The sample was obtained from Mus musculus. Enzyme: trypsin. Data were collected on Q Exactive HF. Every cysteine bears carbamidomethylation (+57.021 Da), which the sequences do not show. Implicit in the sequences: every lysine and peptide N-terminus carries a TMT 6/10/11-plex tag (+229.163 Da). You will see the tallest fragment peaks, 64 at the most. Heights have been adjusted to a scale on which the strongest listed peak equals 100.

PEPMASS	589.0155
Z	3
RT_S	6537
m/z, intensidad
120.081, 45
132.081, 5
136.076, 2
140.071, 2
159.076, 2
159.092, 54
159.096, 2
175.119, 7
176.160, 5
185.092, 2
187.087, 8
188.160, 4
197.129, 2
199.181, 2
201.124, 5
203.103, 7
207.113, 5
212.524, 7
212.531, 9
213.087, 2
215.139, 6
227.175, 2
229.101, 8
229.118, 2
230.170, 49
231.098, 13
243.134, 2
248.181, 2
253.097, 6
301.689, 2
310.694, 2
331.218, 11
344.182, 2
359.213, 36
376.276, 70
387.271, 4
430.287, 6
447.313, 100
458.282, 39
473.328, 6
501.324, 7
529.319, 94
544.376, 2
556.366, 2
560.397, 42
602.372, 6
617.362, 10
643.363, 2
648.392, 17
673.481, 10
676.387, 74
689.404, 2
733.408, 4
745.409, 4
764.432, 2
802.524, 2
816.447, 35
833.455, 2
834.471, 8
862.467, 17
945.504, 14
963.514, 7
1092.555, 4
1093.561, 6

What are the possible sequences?
EVAFWTELLAK
Confidence: firm, 99%

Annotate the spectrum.
y1 +K 376.28
y2 +A 447.31
y3 +L 560.40
y4 +L 673.48
y5 +E 802.52
b1 +E 359.21
b2 +V 458.28
b3 +A 529.32
b4 +F 676.39
b5 +W 862.47
b6 +T 963.51
b7 +E 1092.56
b6-H2O 945.50
a1 331.22
a2 430.29
a3 501.32
a4 648.39
a5 834.47
internal LL-CO 199.18
internal TE-CO 203.10
internal TE-H2O 213.09
internal EL-CO 215.14
internal LL 227.18
internal TE 231.10
internal EL 243.13
internal TEL 344.18
immonium F 120.08
immonium W 159.09
cleaved tag 230.17
b7 M+1 1093.56

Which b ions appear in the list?
b1, b2, b3, b4, b5, b6 and b7.